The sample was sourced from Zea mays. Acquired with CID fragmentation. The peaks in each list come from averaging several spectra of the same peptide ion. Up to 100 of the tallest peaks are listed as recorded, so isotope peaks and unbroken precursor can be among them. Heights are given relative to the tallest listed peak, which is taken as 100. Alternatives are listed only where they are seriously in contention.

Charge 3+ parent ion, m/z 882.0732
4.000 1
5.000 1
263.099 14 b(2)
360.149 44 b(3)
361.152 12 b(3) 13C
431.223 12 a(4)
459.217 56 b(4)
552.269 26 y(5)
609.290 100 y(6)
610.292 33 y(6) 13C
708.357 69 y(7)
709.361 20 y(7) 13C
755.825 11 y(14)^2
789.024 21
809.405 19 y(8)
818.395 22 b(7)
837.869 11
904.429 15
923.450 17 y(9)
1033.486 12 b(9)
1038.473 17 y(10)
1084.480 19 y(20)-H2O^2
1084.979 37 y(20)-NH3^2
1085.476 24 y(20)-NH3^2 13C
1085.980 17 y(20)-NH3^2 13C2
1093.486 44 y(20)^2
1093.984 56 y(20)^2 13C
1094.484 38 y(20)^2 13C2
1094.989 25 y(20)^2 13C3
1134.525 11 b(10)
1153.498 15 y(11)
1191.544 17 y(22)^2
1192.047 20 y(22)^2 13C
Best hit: DFPVPYVNTTVEEDDNTVGGGYQK [0.99]
Chemical formula: C116H170N28O43
Cleavages seen: 13 of 23